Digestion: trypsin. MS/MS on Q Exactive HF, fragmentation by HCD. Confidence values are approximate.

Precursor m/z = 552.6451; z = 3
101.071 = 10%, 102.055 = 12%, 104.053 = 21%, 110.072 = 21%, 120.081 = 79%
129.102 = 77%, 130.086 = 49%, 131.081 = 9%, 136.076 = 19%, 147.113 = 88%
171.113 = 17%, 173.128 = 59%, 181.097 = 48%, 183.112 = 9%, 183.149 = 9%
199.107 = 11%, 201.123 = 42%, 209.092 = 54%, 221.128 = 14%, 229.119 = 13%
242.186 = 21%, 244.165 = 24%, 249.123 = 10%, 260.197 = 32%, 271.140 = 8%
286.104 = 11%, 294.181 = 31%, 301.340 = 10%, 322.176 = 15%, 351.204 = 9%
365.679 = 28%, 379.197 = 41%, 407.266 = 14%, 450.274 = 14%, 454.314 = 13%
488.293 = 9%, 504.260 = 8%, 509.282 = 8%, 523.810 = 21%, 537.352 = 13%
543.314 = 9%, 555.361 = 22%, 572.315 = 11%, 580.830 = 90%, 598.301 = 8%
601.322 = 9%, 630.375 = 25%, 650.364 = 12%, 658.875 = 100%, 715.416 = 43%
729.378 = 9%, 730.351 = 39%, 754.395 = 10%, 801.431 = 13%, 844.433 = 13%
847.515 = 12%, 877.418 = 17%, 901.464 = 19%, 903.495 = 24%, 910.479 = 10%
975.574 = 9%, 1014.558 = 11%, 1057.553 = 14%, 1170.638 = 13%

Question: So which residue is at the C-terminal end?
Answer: K = lysine.

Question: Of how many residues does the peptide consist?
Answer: It contains 15 residues.

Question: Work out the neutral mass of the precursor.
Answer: 1654.913 Da, obtained as 3 × (m/z − 1.00728).

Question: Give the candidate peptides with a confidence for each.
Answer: EPLGVNAQGRQVFLK - firm, 99%

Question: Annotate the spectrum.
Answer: 147.113 is y1, 260.197 is y2, 407.266 is y3, 847.515 is y7, 975.574 is y8, 488.293 is y8++, 523.810 is y9++, 580.830 is y10++, 658.875 is y12++, 715.416 is y13++, 129.102 is y1-H2O, 130.086 is y1-NH3, 242.186 is y2-H2O, 572.315 is y10-NH3++, 650.364 is y12-NH3++, 209.092 is b2-H2O, 322.176 is b3-H2O, 379.197 is b4-H2O, 102.055 is a1, 199.107 is a2, 171.113 is int LG, 271.140 is int GVN, 101.071 is Imm-Q, 120.081 is Imm-F

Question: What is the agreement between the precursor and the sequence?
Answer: Error -1.2 ppm vs. calculated m/z 552.6458.

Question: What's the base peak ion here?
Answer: The signal at m/z 658.875 is annotated y12++: the last 12 residues (GVNAQGRQVFLK), charge 2+.